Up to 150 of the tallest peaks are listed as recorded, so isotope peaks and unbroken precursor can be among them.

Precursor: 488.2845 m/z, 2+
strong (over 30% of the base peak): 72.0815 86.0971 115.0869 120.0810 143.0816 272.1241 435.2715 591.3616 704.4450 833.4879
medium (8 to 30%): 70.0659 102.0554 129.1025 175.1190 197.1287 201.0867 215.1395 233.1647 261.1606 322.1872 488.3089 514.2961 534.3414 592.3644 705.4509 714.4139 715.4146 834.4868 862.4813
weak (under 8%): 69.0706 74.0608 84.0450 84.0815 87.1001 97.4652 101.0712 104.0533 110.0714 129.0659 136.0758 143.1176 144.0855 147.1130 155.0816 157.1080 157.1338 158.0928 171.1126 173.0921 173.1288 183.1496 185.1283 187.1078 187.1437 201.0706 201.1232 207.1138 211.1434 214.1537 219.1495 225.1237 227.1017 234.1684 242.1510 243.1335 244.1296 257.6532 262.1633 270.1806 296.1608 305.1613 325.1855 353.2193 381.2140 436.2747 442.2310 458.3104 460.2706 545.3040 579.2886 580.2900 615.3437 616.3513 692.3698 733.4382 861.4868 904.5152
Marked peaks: y1 175.1190, y2 322.1872, y3 435.2715, y4 534.3414, y5 591.3616, y6 704.4450, y7 833.4879, b2 143.0816, b3 272.1241, b5 442.2310, y1-H2O 157.1080, y1-NH3 158.0928, y2-NH3 305.1613, a2 115.0869, a3 244.1296, internal-LG-CO 143.1176, internal-LG 171.1126, internal-AE-CO 173.0921, internal-AE 201.0867, internal-EL-CO 215.1395, internal-EL-H2O 225.1237, internal-LF-CO 233.1647, internal-EL 243.1335, internal-LF 261.1606, internal-LGV 270.1806, imm. V 72.0815, imm. E-H2O 84.0450, imm. L/I 86.0971, imm. E 102.0554, imm. F 120.0810, imm. L/I isotope 87.1001, b2 isotope 144.0855, internal-LF-CO isotope 234.1684, internal-LF isotope 262.1633, y3 isotope 436.2747, y5 isotope 592.3644, y6 isotope 705.4509, y7 isotope 834.4868
Candidate: AAELGVLFR
Posterior probability: 99%
Other contenders: none
Modifications: none; Theoretical neutral mass: 974.5549 Da; Matched intensity: 77%; Cleavages seen: 7 of 8

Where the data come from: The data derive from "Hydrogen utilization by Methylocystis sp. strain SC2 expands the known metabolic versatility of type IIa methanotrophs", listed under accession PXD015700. The analysed material came from Methylocystis hydrogenophila. Experimental condition: strain: SC2; material: cells. For digestion, trypsin was used. Acquisition instrument: Q Exactive.